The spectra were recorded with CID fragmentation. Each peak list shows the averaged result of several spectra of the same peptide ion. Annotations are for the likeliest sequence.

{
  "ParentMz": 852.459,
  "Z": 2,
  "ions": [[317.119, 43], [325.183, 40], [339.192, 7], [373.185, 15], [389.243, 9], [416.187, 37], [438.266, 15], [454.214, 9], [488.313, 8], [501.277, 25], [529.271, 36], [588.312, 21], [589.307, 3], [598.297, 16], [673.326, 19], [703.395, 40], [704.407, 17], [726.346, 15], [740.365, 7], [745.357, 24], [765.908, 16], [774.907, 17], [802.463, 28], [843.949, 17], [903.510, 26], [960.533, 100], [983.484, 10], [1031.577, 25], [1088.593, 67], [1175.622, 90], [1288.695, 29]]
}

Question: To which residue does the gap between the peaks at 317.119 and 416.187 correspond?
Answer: Observed difference: 99.068. Matching residue: valine (V). Residue mass: 99.068.

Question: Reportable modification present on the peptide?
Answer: Yes, this peptide has carbamidomethylation on C3.

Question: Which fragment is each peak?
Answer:
389.243,y3 +TLR
488.313,y4 +V
703.395,y6 +TN
802.463,y7 +V
903.510,y8 +T
960.533,y9 +G
1031.577,y10 +A
1088.593,y11 +G
1175.622,y12 +S
588.312,y12^2
1288.695,y13 +L
317.119,b3 +GVC(cam)
416.187,b4 +V
529.271,b5 +L
673.326,b7 +SG
598.297,b6-18
726.346,b8-18
983.484,b11-18
501.277,a5
843.949,precursor-17^2
373.185,C(cam)VL internal
704.407,y6 iso1

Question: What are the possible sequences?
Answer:
* GVC(cam)VLSGAGTVTNVTLR (firm, 99%)

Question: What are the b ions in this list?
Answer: b3, b4, b5 and b7.

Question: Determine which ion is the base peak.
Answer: The ion y9 accounts for m/z 960.533: the last 9 residues (GTVTNVTLR), charge 1+.